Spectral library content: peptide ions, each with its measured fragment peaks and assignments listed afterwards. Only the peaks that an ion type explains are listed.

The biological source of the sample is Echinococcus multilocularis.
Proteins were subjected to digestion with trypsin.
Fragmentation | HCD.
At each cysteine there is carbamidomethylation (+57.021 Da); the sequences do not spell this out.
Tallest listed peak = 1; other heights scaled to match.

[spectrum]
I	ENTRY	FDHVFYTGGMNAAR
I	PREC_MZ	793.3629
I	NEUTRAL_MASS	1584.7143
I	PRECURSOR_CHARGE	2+
M/Z	I(rel)	Annotation
110.072	0.43	imm H
120.081	0.06	imm F
136.076	0.04	imm Y
175.119	0.14	y1
209.140	0.18	int(HV-28)
237.135	0.17	int(HV)
253.093	0.09	int(DH)
352.161	0.06	int(DHV)
382.151	0.29	b3-18
400.162	0.92	b3
471.235	0.13	a4
481.219	0.04	b4-18
499.230	0.20	b4
646.296	0.06	b5
662.320	0.06	y12^2
676.320	0.21	y7
777.368	0.27	y8
940.430	0.41	y9
1087.499	1.00	y10
1186.569	0.23	y11
Assignment confidence: near certain, 99%

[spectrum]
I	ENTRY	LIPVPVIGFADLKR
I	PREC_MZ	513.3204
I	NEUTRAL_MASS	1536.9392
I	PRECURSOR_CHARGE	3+
M/Z	I(rel)	Annotation
120.081	0.32	imm F
143.117	0.09	int(IG-28)
169.133	1.00	int(PV-28)
171.113	0.04	int(IG)
175.119	0.22	y1
183.149	0.07	int(IP-28)
197.128	0.57	int(PV)
199.180	0.46	a2
211.144	0.06	int(IP)
227.175	0.09	b2
303.212	0.04	y2
310.212	0.08	int(IPV)
416.299	0.11	y3
460.271	0.08	y8^2
531.323	0.04	y4
558.332	0.15	y10^2
602.362	0.10	y5
749.432	0.08	y6
806.451	0.38	y7
919.536	0.40	y8
1018.594	0.07	y9
1115.659	0.17	y10
Assignment confidence: near certain, 99%

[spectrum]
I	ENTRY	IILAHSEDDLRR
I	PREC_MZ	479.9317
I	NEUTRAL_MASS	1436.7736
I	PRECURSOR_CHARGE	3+
M/Z	I(rel)	Annotation
110.072	1.00	imm H
175.119	0.80	y1
199.181	0.90	a2
209.104	0.18	int(AH)
222.656	0.45	y3^2
227.176	0.34	b2
280.169	0.12	y4^2
322.188	0.17	int(LAH)
445.721	0.12	y7^2
505.741	0.11	y8-17^2
514.249	0.28	y8^2
549.770	0.44	y9^2
606.311	0.75	y10^2
662.855	0.19	y11^2
873.410	0.12	y7-17
Assignment confidence: near certain, 99%

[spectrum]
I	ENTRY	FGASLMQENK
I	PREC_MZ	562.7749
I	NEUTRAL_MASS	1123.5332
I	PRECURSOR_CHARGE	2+
M/Z	I(rel)	Annotation
84.045	0.08	imm E-18
84.081	0.20	imm K-17
86.097	0.54	imm L/I
101.071	0.06	imm Q
104.053	0.17	imm M
120.081	1.00	imm F
129.102	0.27	y1-18
130.086	0.07	y1-17
147.113	0.11	y1
173.128	0.08	int(SL-28)
177.102	0.10	a2
201.123	0.08	int(SL)
205.097	0.36	b2
216.097	0.09	int(GAS)
217.137	0.31	int(LM-28)
245.131	0.06	int(LM)
261.157	0.13	y2
276.132	0.06	b3
649.296	0.10	y5
849.414	0.10	y7
977.460	0.07	y9
Assignment confidence: near certain, 99%